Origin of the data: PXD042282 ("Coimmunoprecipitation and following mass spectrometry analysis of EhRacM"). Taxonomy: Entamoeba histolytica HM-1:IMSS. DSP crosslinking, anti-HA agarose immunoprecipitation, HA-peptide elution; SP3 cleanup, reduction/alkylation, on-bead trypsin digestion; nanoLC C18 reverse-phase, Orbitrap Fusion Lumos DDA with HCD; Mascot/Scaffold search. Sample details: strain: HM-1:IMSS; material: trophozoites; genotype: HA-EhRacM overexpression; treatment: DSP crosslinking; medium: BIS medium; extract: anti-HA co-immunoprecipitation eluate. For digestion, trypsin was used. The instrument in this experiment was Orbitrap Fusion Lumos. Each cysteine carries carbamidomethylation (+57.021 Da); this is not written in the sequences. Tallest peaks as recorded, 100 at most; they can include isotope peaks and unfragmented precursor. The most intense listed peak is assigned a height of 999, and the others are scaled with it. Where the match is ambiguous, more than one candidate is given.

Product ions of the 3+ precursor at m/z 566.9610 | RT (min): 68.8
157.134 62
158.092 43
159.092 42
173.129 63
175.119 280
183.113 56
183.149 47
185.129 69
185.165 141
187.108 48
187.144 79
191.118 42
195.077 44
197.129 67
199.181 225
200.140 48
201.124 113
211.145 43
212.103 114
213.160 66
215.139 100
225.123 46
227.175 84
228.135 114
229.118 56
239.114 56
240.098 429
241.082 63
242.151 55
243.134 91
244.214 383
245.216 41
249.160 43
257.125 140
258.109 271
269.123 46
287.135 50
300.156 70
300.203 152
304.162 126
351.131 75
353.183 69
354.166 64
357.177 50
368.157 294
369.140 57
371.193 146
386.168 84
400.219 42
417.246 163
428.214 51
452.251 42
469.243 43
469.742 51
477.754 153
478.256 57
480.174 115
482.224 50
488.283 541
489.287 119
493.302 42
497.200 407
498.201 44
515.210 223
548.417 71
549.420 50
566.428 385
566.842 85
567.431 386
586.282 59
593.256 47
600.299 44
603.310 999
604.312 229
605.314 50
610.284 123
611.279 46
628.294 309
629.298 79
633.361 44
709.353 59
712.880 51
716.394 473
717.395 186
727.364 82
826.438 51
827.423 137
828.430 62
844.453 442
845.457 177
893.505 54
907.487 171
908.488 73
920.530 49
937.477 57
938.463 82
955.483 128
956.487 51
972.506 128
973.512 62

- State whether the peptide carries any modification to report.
  No modification to report.

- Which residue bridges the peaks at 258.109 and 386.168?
  The gap is 128.059, which matches glutamine (Q), residue mass 128.059.

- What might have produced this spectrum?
  EQQELVQQLDALER
P(correct): 0.99

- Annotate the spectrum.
  175.119 y1, 304.162 y2, 417.246 y3, 488.283 y4, 603.310 y5, 716.394 y6, 844.453 y7, 972.506 y8, 258.109 b2, 386.168 b3, 515.210 b4, 628.294 b5, 727.364 b6, 158.092 y1-NH3, 287.135 y2-NH3, 400.219 y3-NH3, 586.282 y5-NH3, 826.438 y7-H2O, 827.423 y7-NH3, 955.483 y8-NH3, 477.754 y8-H2O^2, 712.880 y12-NH3^2, 240.098 b2-H2O, 241.082 b2-NH3, 368.157 b3-H2O, 369.140 b3-NH3, 497.200 b4-H2O, 610.284 b5-H2O, 709.353 b6-H2O, 600.299 a5, 157.134 int(AL-CO), 185.129 int(AL), 185.165 int(LV-CO), 200.140 int(VQ-CO), 201.124 int(LD-CO), 213.160 int(LV), 215.139 int(EL-CO), 225.123 int(EL-H2O), 228.135 int(VQ), 229.118 int(LD), 242.151 int(QL), 243.134 int(EL), 257.125 int(QQ), 300.156 int(LDA), 353.183 int(QEL-H2O), 357.177 int(QLD), 371.193 int(QEL), 428.214 int(QLDA), 478.256 y8-H2O^2 iso1, 489.287 y4 iso1, 498.201 b4-H2O iso1, 604.312 y5 iso1, 605.314 y5 iso2, 629.298 b5 iso1, 717.395 y6 iso1, 828.430 y7-NH3 iso1, 845.457 y7 iso1, 956.487 y8-NH3 iso1, 973.512 y8 iso1

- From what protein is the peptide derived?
  Amino acid transporter, putative (EHI_185430, C4M8D5), residues 163 to 176.

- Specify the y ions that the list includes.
  y1, y2, y3, y4, y5, y6, y7 and y8.

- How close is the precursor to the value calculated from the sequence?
  Theoretical m/z 566.9601; mass error +1.6 ppm.

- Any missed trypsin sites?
  Zero.